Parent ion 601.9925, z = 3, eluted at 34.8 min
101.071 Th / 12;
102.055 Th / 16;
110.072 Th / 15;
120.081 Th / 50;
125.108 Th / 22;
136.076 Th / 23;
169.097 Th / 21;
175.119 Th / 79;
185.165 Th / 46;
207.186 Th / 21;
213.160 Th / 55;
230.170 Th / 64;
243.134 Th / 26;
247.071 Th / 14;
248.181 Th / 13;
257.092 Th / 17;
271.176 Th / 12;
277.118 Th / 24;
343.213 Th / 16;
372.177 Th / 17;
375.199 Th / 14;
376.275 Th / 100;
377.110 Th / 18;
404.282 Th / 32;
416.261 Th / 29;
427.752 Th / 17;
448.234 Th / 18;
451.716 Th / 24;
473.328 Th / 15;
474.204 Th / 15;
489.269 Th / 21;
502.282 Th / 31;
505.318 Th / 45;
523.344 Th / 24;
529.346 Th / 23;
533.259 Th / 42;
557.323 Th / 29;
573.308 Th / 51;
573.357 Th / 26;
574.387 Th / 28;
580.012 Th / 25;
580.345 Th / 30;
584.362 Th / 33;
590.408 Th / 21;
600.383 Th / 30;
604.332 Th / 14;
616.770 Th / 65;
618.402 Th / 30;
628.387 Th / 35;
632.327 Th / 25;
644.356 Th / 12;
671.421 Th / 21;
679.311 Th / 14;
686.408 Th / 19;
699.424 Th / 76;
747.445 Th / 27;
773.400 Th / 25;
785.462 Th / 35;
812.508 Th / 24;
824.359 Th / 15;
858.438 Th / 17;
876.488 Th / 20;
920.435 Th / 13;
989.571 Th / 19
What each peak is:
175.119	y1 +R
416.261	y4 +GAL
529.346	y5 +L
600.383	y6 +A
671.421	y7 +A
785.462	y8 +N
557.323	b4
644.356	b5 +S
773.400	b6 +E
920.435	b7 +M[+15.9949]
271.176	y2-NH3
101.071	Imm-Q
102.055	Imm-E
230.170	intact tag
Proposed peptide: [+229.1629]-QAGASEM[+15.9949]VNAALGALR - high, 99%
Elemental formula: C72[13C]4H131N22[15N]O25S; Calculated mass: 1802.9512 Da; Precursor mass error: +2.5 ppm; Cleavages seen: 10 of 15; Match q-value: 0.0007; Species: Oceanidesulfovibrio marinus; Observed mass: 1802.956 Da

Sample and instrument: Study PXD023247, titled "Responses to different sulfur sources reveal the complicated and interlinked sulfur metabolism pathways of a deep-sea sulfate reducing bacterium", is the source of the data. The biological source of the sample is Oceanidesulfovibrio marinus. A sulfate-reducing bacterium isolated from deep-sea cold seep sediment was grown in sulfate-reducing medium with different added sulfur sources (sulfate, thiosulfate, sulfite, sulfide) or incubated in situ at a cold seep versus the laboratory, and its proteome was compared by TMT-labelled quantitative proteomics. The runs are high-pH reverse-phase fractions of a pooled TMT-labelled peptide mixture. The proteins had been digested by trypsin. Acquired on Q Exactive Plus with HCD.